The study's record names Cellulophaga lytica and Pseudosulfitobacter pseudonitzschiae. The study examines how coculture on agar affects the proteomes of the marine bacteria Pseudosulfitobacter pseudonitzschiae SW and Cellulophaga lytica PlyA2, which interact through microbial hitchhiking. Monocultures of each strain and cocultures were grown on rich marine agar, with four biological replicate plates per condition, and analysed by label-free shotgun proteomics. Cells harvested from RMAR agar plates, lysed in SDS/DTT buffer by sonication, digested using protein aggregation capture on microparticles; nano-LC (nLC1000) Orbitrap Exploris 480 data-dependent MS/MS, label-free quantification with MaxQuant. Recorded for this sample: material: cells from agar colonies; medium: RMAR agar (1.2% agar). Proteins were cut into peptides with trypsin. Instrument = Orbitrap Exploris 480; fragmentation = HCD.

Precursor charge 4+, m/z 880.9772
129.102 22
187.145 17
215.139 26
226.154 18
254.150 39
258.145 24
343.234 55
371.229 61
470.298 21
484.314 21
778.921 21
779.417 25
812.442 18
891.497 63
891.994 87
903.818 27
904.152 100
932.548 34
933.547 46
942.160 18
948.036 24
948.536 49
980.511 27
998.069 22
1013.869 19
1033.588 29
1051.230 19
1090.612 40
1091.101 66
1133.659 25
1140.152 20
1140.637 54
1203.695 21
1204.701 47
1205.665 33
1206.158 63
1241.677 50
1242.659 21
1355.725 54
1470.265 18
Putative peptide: LTGVLVDNPMAMVDAVLPKPSVATQAQALKDAEK (90%)
Modifications: none | Chemical formula: C154H262N40O49S2 | Theoretical neutral mass: 3519.8681 Da | Mass error: +3.3 ppm | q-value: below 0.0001 | Observed mass: 3519.880 Da
Matched peaks:
- 778.921: y15++
- 891.497: y17++
- 948.036: y18++
- 1090.612: y21++
- 1140.152: y22++
- 1205.665: y23++
- 903.818: y26+++
- 215.139: b2+
- 371.229: b4+
- 484.314: b5+
- 812.442: b8+
- 129.102: y1-H2O+
- 258.145: y2-H2O+
- 1355.725: y13-NH3+
- 254.150: b3-H2O+
- 187.145: a2+
- 343.234: a4+
- 779.417: y15++ 13C
- 891.994: y17++ 13C
- 948.536: y18++ 13C
- 1206.158: y23++ 13C